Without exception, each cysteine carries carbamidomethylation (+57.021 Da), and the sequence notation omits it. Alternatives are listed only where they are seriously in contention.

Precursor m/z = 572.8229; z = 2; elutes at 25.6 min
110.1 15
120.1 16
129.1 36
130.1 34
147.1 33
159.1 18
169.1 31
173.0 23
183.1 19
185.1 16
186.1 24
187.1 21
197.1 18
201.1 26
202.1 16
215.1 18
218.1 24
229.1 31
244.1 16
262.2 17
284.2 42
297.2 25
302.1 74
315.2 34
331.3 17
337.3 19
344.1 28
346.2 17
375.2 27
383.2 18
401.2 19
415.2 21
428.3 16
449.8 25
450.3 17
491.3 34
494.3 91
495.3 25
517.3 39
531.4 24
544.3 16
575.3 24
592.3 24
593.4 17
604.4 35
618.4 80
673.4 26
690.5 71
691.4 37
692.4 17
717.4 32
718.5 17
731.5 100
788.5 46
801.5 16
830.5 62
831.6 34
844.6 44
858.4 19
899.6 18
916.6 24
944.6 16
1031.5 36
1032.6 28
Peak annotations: 147.1: y1 +K, 218.1: y2 +A, 331.3: y3 +I, 517.3: y4 +W, 731.5: y6 +TI, 788.5: y7 +G, 916.6: y8 +Q, 1031.5: y9 +D, 229.1: b2 +ID, 129.1: y1-H2O, 201.1: a2 or y2-NH3, 159.1: imm W, 1032.6: y9 isotope
Peptide: IDQGTIWIAK
ID confidence: 99%
Monoisotopic mass: 1143.6288 Da
Intensity explained: 24%
Protein: Large ribosomal subunit protein uL10 (rpl10, A9A578)
Taxon: Nitrosopumilus maritimus

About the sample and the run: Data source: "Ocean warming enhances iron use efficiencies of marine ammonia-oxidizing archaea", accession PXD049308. Species sampled: Nitrosopumilus maritimus SCM1. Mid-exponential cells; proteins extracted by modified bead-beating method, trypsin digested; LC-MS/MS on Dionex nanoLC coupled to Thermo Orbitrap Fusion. The peptides result from digestion with trypsin. MS instrument: Orbitrap Fusion. Fragments were measured at unit resolution, so match them within 0.5 m/z.